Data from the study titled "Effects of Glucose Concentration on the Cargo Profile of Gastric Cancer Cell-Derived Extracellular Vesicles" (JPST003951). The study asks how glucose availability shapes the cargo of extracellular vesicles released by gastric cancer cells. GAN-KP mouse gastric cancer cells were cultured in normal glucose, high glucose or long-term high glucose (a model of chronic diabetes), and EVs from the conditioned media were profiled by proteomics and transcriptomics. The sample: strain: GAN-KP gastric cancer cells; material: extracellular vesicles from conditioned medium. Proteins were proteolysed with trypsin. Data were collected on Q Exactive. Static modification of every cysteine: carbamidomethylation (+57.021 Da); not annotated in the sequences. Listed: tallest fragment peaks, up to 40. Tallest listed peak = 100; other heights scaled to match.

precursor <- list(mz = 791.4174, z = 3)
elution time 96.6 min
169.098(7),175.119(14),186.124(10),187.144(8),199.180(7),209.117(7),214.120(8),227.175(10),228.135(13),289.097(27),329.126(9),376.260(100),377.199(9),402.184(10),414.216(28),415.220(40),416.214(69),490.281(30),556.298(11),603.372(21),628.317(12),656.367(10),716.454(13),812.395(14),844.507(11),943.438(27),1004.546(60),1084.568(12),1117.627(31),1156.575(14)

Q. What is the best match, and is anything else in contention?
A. CPALLQEMVNVICQLIIMAR
Estimated confidence: 99%

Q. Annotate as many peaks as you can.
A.
175.119: y1
329.126: b3
377.199: y3
402.184: int ICQ
490.281: y4
603.372: y5
716.454: y6
812.395: b7
844.507: y7
943.438: b8
1004.546: y8
1117.627: y9

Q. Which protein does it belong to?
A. Translocation protein SEC63 homolog (Sec63, Q8VHE0), residues 329 to 348.

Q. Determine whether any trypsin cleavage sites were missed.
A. Zero missed sites.